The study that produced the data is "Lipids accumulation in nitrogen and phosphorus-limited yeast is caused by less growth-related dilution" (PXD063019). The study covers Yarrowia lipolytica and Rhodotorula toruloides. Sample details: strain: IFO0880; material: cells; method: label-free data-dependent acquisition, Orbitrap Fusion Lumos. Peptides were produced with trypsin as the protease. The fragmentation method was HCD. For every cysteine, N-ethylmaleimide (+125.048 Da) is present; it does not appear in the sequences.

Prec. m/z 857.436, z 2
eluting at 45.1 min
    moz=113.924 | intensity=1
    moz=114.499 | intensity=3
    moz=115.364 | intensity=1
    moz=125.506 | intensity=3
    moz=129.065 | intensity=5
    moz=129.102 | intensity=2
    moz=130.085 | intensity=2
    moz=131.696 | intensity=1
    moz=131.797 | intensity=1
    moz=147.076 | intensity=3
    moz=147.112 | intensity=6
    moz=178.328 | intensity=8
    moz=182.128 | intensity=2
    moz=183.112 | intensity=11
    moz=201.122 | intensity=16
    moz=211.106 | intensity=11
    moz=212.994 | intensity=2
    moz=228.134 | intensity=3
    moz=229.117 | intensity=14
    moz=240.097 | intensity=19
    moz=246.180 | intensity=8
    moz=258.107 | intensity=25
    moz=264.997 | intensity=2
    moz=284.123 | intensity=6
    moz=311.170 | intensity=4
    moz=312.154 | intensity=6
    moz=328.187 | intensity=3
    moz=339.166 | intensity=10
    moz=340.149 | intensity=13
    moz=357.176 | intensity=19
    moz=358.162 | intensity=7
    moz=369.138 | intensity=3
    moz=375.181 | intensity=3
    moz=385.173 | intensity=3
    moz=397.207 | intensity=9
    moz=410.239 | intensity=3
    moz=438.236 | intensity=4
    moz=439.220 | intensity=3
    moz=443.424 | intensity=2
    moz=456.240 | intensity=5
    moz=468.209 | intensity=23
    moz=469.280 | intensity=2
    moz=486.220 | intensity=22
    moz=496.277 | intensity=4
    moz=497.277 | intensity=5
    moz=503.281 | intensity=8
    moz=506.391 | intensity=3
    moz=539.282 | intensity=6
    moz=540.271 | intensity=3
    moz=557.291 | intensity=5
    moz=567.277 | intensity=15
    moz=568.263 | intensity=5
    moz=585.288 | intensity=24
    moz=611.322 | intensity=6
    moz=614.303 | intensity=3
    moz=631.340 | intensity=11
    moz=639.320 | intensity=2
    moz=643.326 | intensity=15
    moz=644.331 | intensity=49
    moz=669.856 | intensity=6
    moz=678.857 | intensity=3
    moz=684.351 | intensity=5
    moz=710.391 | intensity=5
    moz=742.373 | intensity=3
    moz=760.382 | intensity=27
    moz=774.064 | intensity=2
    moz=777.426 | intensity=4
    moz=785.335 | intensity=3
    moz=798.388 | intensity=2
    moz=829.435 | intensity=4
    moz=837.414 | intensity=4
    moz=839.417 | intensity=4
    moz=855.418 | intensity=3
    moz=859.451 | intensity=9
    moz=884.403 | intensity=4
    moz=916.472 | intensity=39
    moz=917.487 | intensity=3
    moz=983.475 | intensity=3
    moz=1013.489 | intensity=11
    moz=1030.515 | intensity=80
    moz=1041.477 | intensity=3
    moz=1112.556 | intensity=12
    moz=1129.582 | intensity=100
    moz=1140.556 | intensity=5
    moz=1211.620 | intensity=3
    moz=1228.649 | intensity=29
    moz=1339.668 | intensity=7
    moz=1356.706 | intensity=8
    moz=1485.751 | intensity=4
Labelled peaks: 147.112 y1+ +K, 246.180 y2+ +V, 503.281 y4+ +QE, 631.340 y5+ +Q, 760.382 y6+ +E, 859.451 y7+ +V, 916.472 y8+ +G, 1030.515 y9+ +N, 1129.582 y10+ +V, 1228.649 y11+ +V, 1356.706 y12+ +Q, 678.857 y12++, 1485.751 y13+ +E, 229.117 b2+ +EV, 358.162 b3+ +E, 486.220 b4+ +Q, 585.288 b5+ +V, 684.351 b6+ +V, 855.418 b8+ +NG, 129.102 y1-H2O+, 130.085 y1-NH3+, 742.373 y6-H2O+, 1013.489 y9-NH3+, 1112.556 y10-NH3+, 1211.620 y11-NH3+, 669.856 y12-H2O++, 211.106 b2-H2O+, 340.149 b3-H2O+, 468.209 b4-H2O+, 567.277 b5-H2O+, 568.263 b5-NH3+, 837.414 b8-H2O+, 201.122 a2+, 557.291 a5+, 228.134 internal QV, 240.097 internal EQ-H2O, 258.107 internal EQ, 339.166 internal VEQ-H2O, 357.176 internal VEQ
Best hit: EVEQVVNGVEQQEVK
Estimated confidence: 99%
Mods: none | Chemical formula: C72H120N20O28 | Intensity explained: 72% | Cleavages seen: 12 of 14 | Protein match: WHIM1 domain-containing protein (FGENESH: predicted gene_5.581, A0A0K3CF73) | Residues: 582-596 | Observed mass: 1712.857 Da | Order not shown by the fragments: E1-V2, Q12-E13